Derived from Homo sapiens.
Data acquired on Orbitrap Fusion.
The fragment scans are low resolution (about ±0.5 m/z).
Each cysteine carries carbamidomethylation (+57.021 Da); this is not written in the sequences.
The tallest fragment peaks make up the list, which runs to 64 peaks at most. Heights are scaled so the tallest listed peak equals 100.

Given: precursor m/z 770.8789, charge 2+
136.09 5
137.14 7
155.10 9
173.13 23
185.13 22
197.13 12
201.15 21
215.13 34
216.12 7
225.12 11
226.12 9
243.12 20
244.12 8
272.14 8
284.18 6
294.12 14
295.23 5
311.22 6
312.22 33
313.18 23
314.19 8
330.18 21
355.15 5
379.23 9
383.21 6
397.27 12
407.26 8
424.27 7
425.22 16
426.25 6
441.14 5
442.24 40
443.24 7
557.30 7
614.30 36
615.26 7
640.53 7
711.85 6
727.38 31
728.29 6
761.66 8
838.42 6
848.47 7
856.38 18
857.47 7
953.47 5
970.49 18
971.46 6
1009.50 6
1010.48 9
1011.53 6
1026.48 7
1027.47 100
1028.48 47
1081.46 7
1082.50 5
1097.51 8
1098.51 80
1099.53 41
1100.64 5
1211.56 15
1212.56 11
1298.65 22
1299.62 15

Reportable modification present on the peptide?
Yes, the peptide is modified: a heavy SILAC label on R15.

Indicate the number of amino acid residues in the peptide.
15 residues in total.

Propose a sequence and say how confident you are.
ELSLAGNELGDEGAR(+10.01)
Match probability: 0.99

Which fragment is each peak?
1027.47 [y10]; 1098.51 [y11]; 1028.48 [y10 M+1]; 442.24 [y4]; 614.30 [y6]; 215.13 [a2]; 312.22 [b3-H2O]; 727.38 [y7]; 313.18 [y3]; 1298.65 [y13]; 185.13 [y1]; 330.18 [b3]; 243.12 [b2]; 856.38 [y8]; 970.49 [y9]; 425.22 [b4-H2O or y4-NH3]; 1211.56 [y12]; 1299.62 [y13 M+1]; 225.12 [b2-H2O]; 1212.56 [y12 M+1]; 1010.48 [y10-NH3]; 615.26 [y6 M+1]; 557.30 [y5]; 443.24 [b4]; 857.47 [y8 M+1]; 424.27 [y4-H2O]; 728.29 [y7 M+1]; 971.46 [y9 M+1]; 838.42 [y8-H2O]; 1011.53 [y10-NH3 M+1]; 1009.50 [y10-H2O]; 355.15 [y7-H2O 2+]; 953.47 [y9-NH3]

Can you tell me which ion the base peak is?
The peak at m/z 1027.47 is the ion y10, which here means the last 10 residues (GNELGDEGAR), charge 1+.

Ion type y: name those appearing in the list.
y1, y3, y4, y5, y6, y7, y8, y9, y10, y11, y12 and y13.